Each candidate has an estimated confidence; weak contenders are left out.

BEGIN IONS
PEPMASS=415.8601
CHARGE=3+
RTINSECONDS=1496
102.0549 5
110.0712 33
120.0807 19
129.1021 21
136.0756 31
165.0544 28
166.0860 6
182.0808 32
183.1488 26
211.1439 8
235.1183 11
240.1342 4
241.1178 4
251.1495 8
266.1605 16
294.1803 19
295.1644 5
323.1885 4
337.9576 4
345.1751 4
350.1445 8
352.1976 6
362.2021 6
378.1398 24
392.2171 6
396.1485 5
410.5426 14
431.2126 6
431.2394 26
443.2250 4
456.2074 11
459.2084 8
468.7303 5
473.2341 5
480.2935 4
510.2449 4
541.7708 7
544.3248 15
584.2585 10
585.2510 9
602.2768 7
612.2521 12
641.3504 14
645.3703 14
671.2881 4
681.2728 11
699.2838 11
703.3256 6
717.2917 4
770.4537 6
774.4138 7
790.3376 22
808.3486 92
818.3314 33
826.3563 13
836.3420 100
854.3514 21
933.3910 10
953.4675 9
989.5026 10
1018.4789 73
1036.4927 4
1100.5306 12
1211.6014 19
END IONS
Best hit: EEHPHSHPLY
Conf.: confident, 99%
Mods: none | Formula: C56H76N16O17 | Error: +0.8 ppm | Matched intensity: 33% | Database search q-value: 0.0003 | Taxon: Homo sapiens | Order not shown by the fragments: E1-H3, P4-S6
Identified fragments: y1 +Y (182.0808), y2 +L (295.1644), y3 +P (392.2171), b3 +EEH (396.1485), b6 +PHS (717.2917), b7 +H (854.3514), b3-H2O (378.1398), b5-H2O (612.2521), b6-H2O (699.2838), b6-H2O(2+) (350.1445), b7-H2O (836.3420), b8-H2O (933.3910), a1 (102.0549), a7 (826.3563), int. HPHS (459.2084), imm H (110.0712), imm Y (136.0756)
Probably co-isolated: KESQETLHKF, 3+, precursor 416.22. Ions: y1 (166.0860), y2 (294.1803), b3 (345.1751), y3 (431.2394), b4 (473.2341), y4 (544.3248), b5 (602.2768), y5 (645.3703), b6 (703.3256), y6 (774.4138), b8 (953.4675), y8 (989.5026)

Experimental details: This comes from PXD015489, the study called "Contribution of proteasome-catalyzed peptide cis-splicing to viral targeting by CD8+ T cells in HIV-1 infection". Taxonomy: Homo sapiens. Experimental condition: strain: C8166; material: T cell line cells; treatment: HIV-1 IIIB infection; extract: HLA class I-bound peptides (W6/32 immunoprecipitation). Digestion protocol: none (no protease). Measurements were performed with Orbitrap Fusion Lumos as the instrument.